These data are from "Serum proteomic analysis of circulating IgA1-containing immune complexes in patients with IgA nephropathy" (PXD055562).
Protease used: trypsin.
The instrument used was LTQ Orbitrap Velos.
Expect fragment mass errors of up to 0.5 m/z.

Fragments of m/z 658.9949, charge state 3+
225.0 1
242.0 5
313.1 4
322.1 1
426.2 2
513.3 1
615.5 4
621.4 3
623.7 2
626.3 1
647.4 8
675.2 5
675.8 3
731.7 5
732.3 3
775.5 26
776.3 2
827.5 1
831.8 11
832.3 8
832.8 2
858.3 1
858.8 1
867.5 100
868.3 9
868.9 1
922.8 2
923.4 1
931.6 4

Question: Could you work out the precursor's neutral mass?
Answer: The value is 1973.963 Da, the product of (m/z − 1.00728) and 3.

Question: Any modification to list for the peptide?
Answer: No, there is none to report.

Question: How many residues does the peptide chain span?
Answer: 17 amino acid residues.

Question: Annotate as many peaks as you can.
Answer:
mz,ion
322.1,y2
675.2,y11^2+
731.7,y12^2+
775.5,y13^2+
831.8,y14^2+
867.5,y15^2+
931.6,y16^2+
621.4,y16^3+
242.0,b2
313.1,b3
426.2,b4
626.3,b6

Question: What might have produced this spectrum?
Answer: IQALSLCSDQQSHLEFR
Reliability: firm, 99%

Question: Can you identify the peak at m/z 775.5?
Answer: The signal at m/z 775.5 is annotated y13^2+: the last 13 residues (SLCSDQQSHLEFR), charge 2+.

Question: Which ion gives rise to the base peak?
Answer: You are looking at y15^2+ at m/z 867.5, which corresponds to the last 15 residues (ALSLCSDQQSHLEFR), charge 2+.